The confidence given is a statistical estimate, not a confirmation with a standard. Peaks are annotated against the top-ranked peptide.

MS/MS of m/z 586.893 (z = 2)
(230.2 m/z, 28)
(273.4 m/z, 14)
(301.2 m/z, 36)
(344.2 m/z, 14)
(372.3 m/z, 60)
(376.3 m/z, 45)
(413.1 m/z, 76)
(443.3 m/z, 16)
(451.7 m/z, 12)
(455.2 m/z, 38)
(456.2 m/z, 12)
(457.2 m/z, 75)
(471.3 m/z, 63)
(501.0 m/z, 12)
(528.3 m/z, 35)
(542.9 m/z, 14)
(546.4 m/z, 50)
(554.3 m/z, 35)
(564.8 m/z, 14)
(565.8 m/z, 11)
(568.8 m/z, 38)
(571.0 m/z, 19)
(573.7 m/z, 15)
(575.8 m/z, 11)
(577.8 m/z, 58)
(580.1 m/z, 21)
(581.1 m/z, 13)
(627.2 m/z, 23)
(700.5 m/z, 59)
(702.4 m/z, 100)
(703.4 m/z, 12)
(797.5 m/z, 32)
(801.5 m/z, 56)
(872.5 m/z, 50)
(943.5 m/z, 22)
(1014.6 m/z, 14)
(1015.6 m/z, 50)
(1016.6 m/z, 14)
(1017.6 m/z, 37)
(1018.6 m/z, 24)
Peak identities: y4 702.4, b3 471.3, b2 372.3, p-18(2+) 577.8, y5 801.5, y2 546.4, y6 872.5, y1 376.3, b1 301.2, b4 or y2-18 528.3, b6 797.5, b5 627.2, a3 443.3, a2 344.2, y4 13C 703.4
Potential peptides:
- [TMT6plex]-AAVGVK[Acetyl]K[TMT6plex] (very high)
PTMs: a TMT 6/10/11-plex tag on the N-terminus, acetylation on K6 and a TMT 6/10/11-plex tag on K7
Theoretical neutral mass: 1171.7694 Da
Intensity explained: 49%
Bonds covered: 5 of 6
Source protein: Large ribosomal subunit protein uL4 (RPL4, P36578)
Organism: Homo sapiens
Measured neutral mass: 1171.771 Da
Order not shown by the fragments: G4-V5

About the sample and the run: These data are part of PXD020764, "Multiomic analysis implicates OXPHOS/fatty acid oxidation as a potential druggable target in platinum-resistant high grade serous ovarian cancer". The sample derives from Homo sapiens. Sample conditions: material: cells; health: high grade serous ovarian cancer; extract: acetyl-lysine peptide enrichment (acetylome); multiplexed conditions: cell line pairs (platinum-sensitive and resistant), carboplatin 8 h, 24 h or vehicle, plus bridge channel. Digestion was done with trypsin. Fragmentation was carried out by CID, with Orbitrap Fusion as the instrument. The fragment scans are low resolution (about ±0.5 m/z).